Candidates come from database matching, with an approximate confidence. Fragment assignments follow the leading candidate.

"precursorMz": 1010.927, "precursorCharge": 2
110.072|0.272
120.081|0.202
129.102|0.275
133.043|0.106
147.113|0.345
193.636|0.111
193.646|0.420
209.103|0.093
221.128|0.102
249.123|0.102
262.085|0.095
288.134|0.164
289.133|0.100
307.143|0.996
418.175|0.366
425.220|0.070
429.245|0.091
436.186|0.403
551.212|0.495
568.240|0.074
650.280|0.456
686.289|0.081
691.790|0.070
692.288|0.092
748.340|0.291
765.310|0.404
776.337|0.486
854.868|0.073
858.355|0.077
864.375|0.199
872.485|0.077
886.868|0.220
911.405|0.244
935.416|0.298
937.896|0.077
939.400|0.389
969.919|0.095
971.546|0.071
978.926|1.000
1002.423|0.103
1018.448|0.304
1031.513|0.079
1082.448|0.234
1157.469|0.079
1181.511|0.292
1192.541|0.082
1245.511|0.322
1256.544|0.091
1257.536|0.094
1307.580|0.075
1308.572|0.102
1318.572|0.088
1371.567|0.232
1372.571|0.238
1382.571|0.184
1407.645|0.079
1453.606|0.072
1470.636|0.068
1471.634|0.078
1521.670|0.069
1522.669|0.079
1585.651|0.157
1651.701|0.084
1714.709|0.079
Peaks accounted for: 110.072 immonium H, 120.081 immonium F, 129.102 y1-H2O, 133.043 immonium C(cam), 147.113 y1, 209.103 int. AH, 221.128 a2, 249.123 b2, 288.134 b3-H2O, 289.133 y2-H2O, 307.143 y2, 418.175 y3-H2O, 436.186 y3, 551.212 y4, 568.240 b5, 650.280 y5, 686.289 b12^2, 691.790 y11^2, 692.288 y11^2 M+1, 748.340 a7, 765.310 y6, 776.337 b7, 854.868 y15-CH4SO^2, 858.355 y14^2, 864.375 y7, 886.868 y15^2, 911.405 a8, 935.416 y8, 939.400 b8, 978.926 p-CH4SO^2, 1018.448 y9-CH4SO, 1082.448 y9, 1157.469 b10, 1181.511 y10-CH4SO, 1192.541 b11-CH4SO, 1245.511 y10, 1256.544 b11, 1318.572 y11-CH4SO, 1371.567 b12, 1372.571 b12 M+1, 1382.571 y11, 1453.606 y12, 1470.636 b13, 1471.634 b13 M+1, 1521.670 b14-CH4SO, 1522.669 b14-CH4SO M+1, 1585.651 b14, 1651.701 y14-CH4SO, 1714.709 b15
Ranking:
  FTGFDAHYM(+15.99)AVDVDEC(+57.02)K, confident
Modified residues: oxidation on M9 and carbamidomethylation on C16
Formula: C88H125N21O30S2
Bond coverage: 14 of 16
Observed mass: 2019.839 Da

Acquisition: Sample origin: Homo sapiens. Sample details: extract: depleted plasma, basic reversed-phase peptide fraction; fraction: 7. The proteins had been digested by trypsin. Fragmentation by HCD.